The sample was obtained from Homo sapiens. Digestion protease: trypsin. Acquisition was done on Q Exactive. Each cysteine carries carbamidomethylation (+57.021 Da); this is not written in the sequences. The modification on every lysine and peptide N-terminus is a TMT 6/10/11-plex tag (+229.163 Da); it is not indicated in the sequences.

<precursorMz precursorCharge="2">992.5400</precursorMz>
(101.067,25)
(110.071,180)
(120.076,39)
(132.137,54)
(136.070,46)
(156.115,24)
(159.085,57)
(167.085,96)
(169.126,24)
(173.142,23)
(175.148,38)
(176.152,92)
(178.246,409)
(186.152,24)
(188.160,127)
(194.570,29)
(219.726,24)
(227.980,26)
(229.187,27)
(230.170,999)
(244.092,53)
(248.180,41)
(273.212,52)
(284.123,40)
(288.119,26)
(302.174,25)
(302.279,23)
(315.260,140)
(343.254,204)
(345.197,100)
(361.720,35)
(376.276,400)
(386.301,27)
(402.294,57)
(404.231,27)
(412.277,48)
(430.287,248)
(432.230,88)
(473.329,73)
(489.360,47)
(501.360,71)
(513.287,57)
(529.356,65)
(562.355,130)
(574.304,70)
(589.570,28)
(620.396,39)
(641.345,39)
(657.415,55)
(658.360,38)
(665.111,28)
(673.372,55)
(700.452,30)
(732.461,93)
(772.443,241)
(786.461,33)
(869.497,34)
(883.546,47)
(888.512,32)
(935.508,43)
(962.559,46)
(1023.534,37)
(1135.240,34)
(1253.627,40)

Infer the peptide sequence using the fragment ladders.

Neutral mass 1983.065 Da (precursor m/z 992.5400, 2+).

Start at 19.018 (water plus a proton) and follow the y series from the C-terminus:
y1 376.276: +357.258 = K(+229.16)
y2 562.355: +186.079 = W
y4 732.461: +170.106 = maybe A + V, or G + L/I; order not shown
y6 962.559: +230.098 = maybe E + T, or M + V; order not shown
Whole peptide (MH+) minus the last y ion: 1021.51 = a stretch of undetermined residues

b series, N-terminal residue first, counted from a proton (1.007):
b1 343.254: +342.247 = L/I with the terminal +229.16
b2 430.287: +87.033 = S
b3 529.356: +99.069 = V
b4 657.415: +128.059 = Q
b5 772.443: +115.028 = D
b6 935.508: +163.065 = Y

The complement of y 962.559 lies 87.01 from b 935.508: S

Sequence with mass gaps: LSVQDYS[230.098][170.106]WK. Mass does not tell L from I, so L stands for either.

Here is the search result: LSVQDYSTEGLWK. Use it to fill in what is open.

The gap of 230.098 is TE, calculated 230.090.
The gap of 170.106 is GL, calculated 170.106.
Peptide mass: 1983.072 Da (calculated).

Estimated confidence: 99%
Annotation:
m/z 230.170: tag ion
m/z 288.119: int. TEG
m/z 315.260: a1
m/z 343.254: b1
m/z 376.276: y1
m/z 402.294: a2
m/z 412.277: b2-18
m/z 430.287: b2
m/z 501.360: a3
m/z 529.356: b3
m/z 562.355: y2
m/z 657.415: b4
m/z 732.461: y4
m/z 772.443: b5
m/z 935.508: b6
m/z 962.559: y6